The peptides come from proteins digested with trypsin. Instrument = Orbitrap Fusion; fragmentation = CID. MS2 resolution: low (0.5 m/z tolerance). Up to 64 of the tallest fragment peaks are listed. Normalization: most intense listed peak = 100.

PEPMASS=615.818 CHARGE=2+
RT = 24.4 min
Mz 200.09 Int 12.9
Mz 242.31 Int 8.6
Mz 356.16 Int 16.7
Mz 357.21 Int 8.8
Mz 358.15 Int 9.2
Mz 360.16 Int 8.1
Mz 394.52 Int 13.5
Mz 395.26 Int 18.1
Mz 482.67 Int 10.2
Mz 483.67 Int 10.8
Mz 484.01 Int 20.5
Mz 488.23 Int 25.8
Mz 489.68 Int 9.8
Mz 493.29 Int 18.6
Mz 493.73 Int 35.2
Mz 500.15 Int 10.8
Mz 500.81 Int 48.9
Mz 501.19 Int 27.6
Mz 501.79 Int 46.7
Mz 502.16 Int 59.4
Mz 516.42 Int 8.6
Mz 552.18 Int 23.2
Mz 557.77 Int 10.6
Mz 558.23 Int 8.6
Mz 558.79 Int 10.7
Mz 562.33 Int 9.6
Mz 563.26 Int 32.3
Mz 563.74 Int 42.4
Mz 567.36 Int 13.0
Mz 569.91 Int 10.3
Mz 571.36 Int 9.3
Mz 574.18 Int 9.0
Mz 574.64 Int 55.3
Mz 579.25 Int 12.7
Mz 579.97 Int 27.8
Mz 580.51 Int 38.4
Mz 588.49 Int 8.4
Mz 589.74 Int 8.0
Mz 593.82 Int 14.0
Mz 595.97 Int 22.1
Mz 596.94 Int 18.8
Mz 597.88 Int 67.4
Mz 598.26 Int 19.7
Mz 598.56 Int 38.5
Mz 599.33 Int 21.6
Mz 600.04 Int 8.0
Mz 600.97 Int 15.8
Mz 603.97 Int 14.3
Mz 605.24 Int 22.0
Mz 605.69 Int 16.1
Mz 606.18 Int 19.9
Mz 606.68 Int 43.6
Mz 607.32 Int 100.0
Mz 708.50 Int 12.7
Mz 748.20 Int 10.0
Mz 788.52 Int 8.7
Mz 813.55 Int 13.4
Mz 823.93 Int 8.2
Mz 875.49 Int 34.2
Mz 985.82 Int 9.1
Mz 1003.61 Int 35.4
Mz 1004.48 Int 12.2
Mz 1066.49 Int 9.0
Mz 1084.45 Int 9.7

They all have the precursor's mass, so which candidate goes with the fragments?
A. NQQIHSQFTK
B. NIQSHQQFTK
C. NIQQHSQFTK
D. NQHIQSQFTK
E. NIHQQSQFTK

B, NIQSHQQFTK.

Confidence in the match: secure, 99%
Peak assignments: 502.16: y8++; 606.68: precursor-H2O++; 580.51: b5; 1003.61: y8; 875.49: y7; 395.26: y3; 356.16: b3; 200.09: a2; 708.50: b6; 1004.48: y8 13C; 1084.45: b9; 562.33: b5-H2O; 1066.49: b9-H2O; 788.52: y6